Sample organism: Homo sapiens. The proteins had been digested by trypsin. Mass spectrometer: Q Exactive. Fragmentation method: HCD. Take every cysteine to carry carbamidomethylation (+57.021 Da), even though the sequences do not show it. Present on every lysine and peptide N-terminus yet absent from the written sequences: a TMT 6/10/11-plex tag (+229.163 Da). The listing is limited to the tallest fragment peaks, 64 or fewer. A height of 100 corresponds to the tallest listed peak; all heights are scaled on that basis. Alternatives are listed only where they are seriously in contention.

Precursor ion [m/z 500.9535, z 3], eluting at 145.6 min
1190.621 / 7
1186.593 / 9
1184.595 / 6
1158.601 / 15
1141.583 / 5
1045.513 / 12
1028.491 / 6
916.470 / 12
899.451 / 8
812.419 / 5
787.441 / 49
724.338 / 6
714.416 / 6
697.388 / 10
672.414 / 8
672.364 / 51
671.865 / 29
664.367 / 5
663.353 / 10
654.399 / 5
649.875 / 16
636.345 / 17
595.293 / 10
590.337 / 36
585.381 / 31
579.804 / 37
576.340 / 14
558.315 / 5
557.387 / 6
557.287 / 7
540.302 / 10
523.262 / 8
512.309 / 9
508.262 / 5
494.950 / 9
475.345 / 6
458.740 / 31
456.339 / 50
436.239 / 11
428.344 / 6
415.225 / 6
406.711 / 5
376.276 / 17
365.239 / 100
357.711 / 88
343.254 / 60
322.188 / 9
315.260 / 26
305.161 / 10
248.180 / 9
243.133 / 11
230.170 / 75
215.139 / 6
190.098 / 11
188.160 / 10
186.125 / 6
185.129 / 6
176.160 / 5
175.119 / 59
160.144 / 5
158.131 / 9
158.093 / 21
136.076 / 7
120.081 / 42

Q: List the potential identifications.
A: LLQ[+0.9840]EDSSPLLR 85%; something unlisted 15%

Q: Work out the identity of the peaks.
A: y1 = 175.119; y8^2+ = 458.740; y9 = 1045.513; y9^2+ = 523.262; y10 = 1158.601; y10^2+ = 579.804; b1 = 343.254; b2 = 456.339; b3 = 585.381; y1-NH3 = 158.093; y6-H2O = 654.399; y9-NH3 = 1028.491; y10-NH3 = 1141.583; b5-NH3 = 812.419; b6-NH3 = 899.451; a1 = 315.260; a2 = 428.344; a3 = 557.387; p-H2O^3+ = 494.950; internal LQ[+0.9840]-CO = 215.139; internal LQ[+0.9840] = 243.133; intact tag = 230.170

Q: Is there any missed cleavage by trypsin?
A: No.

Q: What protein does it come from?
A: Probable ATP-dependent RNA helicase DDX41 (DDX41, Q9UJV9), residues 283 to 293.

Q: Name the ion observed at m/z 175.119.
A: At m/z 175.119: y1, corresponding to the last residue (R), charge 1+.